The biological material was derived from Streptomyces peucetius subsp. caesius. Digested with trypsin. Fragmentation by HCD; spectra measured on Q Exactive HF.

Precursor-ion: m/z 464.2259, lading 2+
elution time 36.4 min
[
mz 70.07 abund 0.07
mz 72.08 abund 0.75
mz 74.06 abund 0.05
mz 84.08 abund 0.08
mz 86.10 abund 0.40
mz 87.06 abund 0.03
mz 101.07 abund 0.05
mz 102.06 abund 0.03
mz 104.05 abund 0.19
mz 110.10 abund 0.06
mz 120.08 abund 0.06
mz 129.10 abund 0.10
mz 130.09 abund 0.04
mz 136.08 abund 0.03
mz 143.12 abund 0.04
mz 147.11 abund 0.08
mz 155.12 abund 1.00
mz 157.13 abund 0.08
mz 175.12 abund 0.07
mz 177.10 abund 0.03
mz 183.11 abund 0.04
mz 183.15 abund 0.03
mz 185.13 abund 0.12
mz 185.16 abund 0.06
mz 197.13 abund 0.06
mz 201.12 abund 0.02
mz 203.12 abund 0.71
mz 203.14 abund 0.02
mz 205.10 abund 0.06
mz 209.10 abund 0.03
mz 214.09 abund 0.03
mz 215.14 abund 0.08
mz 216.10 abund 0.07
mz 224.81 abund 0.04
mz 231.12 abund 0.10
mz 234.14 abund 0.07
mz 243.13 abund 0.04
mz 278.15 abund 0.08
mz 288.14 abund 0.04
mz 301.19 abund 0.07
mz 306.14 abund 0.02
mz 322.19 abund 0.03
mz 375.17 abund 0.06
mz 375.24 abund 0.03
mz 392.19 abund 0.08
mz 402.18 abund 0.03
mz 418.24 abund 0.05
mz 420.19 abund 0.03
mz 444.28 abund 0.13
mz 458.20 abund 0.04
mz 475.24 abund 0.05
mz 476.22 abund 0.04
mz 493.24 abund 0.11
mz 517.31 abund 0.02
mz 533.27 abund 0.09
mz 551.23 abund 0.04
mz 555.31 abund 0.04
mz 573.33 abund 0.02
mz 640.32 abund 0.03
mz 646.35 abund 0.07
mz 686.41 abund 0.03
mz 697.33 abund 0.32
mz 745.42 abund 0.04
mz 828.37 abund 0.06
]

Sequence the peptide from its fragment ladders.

The precursor m/z of 464.2259 at charge 2+ translates to a neutral mass of 926.437 Da.

Stepping through the y ions from the C-terminus, beginning from water plus a proton (19.018):
y1 147.11: +128.09 = K
y2 278.15: +131.04 = M
y3 392.19: +114.04 = N
y4 493.24: +101.05 = T
y5 640.32: +147.08 = F
y6 697.33: +57.01 = G
y7 828.37: +131.04 = M
MH+ minus the last y ion: 99.07 = V

Start at 1.007 (a proton) and follow the b series from the N-terminus:
b2 231.12: +230.11 = possibly M + V
b3 288.14: +57.02 = G

matched_peptide = VMGFTNMK; calculated_mass = 926.435 Da.

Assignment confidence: very high, 99%
Marked peaks: 147.11 is y1, 278.15 is y2, 392.19 is y3, 493.24 is y4, 640.32 is y5, 697.33 is y6, 828.37 is y7, 231.12 is b2, 288.14 is b3, 129.10 is y1-H2O, 130.09 is y1-NH3, 375.17 is y3-NH3, 475.24 is y4-H2O, 203.12 is a2, 177.10 is internal-GF-CO, 205.10 is internal-GF, 216.10 is internal-TN, 306.14 is internal-GFT, 420.19 is internal-GFTN, 72.08 is imm V, 74.06 is imm T, 84.08 is imm K-NH3, 87.06 is imm N, 104.05 is imm M, 120.08 is imm F